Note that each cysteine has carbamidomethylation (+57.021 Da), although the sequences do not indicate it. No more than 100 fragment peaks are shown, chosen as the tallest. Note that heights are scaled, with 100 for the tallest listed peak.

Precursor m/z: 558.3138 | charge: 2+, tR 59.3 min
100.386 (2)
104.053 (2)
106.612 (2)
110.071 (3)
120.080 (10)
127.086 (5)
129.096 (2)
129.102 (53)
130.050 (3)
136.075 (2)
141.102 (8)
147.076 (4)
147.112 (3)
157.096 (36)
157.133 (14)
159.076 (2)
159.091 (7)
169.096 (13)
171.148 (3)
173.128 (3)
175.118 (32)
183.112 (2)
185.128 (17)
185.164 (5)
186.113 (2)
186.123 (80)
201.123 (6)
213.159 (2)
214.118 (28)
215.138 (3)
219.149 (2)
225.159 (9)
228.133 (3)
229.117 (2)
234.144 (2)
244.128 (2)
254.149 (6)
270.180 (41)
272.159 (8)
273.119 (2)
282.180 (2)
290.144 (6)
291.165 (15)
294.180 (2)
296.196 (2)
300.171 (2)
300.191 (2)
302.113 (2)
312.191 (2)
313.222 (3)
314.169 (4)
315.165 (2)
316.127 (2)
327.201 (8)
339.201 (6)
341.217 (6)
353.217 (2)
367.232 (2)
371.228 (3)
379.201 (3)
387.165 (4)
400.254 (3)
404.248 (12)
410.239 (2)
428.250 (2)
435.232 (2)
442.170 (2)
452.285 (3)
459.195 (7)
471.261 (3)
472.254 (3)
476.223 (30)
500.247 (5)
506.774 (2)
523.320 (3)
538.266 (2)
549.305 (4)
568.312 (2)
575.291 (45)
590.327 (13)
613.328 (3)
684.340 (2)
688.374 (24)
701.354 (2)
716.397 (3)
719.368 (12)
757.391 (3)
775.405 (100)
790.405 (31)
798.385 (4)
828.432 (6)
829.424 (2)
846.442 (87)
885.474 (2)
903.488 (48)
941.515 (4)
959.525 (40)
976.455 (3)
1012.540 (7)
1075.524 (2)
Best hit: GVLASLVWDR
Confidence: 99%
Close rivals: n/a
Elemental formula: C51H82N14O14
Monoisotopic mass: 1114.6135 Da
Error: -0.4 ppm
Backbone bonds with an ion: 8 of 9
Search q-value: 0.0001
Protein: Citrate synthase (LOC116294454, A0A6P8HZ75)
Protein positions: 438-447
Measured neutral mass: 1114.613 Da
Specificity: one end was not made by the enzyme
Stretches of unproven order: G1-V2
Fragment annotation: a2 = 129.102 | b2 = 157.096 | LA-CO internal = 157.133 | AS internal = 159.076 | Imm-W = 159.091 | SL-CO internal = 173.128 | y1 = 175.118 | SL-H2O internal = 183.112 | LA internal = 185.128 | VL-CO internal = 185.164 | SL internal = 201.123 | VL internal = 213.159 | LAS-H2O internal = 254.149 | b3 = 270.180 | LAS internal = 272.159 | y2-NH3 = 273.119 | SLV-H2O internal = 282.180 | y2 = 290.144 | SLV internal = 300.191 | WD internal = 302.113 | a4 = 313.222 | b4 = 341.217 | VLAS internal = 371.228 | y6-H2O++ = 379.201 | a5 = 400.254 | b5-H2O = 410.239 | b5 = 428.250 | y3-NH3 = 459.195 | y8-H2O++ = 471.261 | y3 = 476.223 | b6-H2O = 523.320 | precursor-H2O++ = 549.305 | y4 = 575.291 | y5 = 688.374 | y6-H2O = 757.391 | y6 = 775.405 | y7-H2O = 828.432 | y7 = 846.442 | y8 = 959.525

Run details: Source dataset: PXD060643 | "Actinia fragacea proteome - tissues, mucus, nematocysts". The sample was prepared from Actinia fragacea. Experimental condition: extract: SDT buffer protein extract, trypsin digest. The protein sample was treated with trypsin for digestion. Fragmentation by HCD; spectra measured on Q Exactive HF.